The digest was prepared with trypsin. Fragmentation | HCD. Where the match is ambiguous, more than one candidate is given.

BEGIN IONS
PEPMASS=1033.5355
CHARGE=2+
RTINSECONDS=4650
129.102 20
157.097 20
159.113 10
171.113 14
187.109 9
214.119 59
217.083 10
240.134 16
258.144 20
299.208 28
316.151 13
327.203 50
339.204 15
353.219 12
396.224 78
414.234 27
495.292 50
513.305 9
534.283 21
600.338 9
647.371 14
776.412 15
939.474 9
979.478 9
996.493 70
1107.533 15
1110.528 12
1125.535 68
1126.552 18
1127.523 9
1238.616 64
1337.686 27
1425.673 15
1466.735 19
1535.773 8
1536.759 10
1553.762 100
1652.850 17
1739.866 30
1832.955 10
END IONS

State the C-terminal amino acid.
Lysine, written K.

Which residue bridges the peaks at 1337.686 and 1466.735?
The distance between the peaks is 129.049, which fits the residue mass of glutamate (E), 129.043.

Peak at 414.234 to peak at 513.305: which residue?
Difference 99.071, in line with valine (V) (residue mass 99.068).

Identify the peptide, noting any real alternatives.
1. [Carbamyl]-IGLSVSEVIEGYEIAC[Carbamidomethyl]RK (confidence 99%)

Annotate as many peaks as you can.
* 129.102 = a1
* 157.097 = b1
* 159.113 = internal SV-CO
* 171.113 = internal GL
* 187.109 = internal SV
* 214.119 = b2
* 217.083 = internal SE
* 240.134 = internal GLS-H2O
* 258.144 = internal GLS
* 299.208 = a3
* 316.151 = internal VSE
* 327.203 = b3
* 396.224 = b4-H2O
* 414.234 = b4
* 495.292 = b5-H2O
* 513.305 = b5
* 534.283 = y4
* 600.338 = b6
* 647.371 = y5
* 776.412 = y6
* 939.474 = y7
* 979.478 = y8-NH3
* 996.493 = y8
* 1107.533 = y9-H2O
* 1125.535 = y9
* 1238.616 = y10
* 1337.686 = y11
* 1466.735 = y12
* 1553.762 = y13
* 1652.850 = y14
* 1739.866 = y15

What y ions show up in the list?
y4, y5, y6, y7, y8, y9, y10, y11, y12, y13, y14 and y15.

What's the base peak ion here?
The peak at m/z 1553.762 is assigned to y13, which represents the last 13 residues (SEVIEGYEIACRK), charge 1+.

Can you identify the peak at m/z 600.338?
It is b6 at m/z 600.338: the first 6 residues (IGLSVS), charge 1+.